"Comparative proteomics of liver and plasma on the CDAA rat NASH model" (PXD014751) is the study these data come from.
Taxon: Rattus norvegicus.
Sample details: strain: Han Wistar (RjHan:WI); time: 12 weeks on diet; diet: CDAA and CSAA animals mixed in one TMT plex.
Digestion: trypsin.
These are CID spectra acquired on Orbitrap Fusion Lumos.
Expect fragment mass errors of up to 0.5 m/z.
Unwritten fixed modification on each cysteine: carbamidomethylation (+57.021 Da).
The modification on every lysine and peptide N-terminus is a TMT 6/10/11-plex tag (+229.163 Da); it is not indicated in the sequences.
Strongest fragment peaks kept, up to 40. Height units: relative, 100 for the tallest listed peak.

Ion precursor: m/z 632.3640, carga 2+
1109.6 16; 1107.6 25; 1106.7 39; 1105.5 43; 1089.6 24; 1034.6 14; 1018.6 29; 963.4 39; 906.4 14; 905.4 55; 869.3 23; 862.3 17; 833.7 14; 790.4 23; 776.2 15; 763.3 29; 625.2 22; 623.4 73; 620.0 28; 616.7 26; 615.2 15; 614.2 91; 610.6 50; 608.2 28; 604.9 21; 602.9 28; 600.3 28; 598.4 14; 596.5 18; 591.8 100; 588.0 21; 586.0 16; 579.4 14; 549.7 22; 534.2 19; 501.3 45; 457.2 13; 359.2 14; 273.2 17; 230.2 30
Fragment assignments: 273.2 is a(1), 359.2 is y(3), 501.3 is b(3), 623.4 is parent-H2O(2+), 763.3 is y(6), 862.3 is y(7), 905.4 is b(6), 906.4 is b(6) iso1, 963.4 is y(8), 1018.6 is b(7), 1089.6 is b(8)
Interpretation: ATVFQELAR (secure, 99%)
Modifications: only the fixed ones
Error: -4.1 ppm
Intensity explained: 30%
Bond coverage: 6 of 8
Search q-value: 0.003
Species: Rattus norvegicus
Precursor neutral mass: 1262.713 Da
Order taken from the database: F4-E6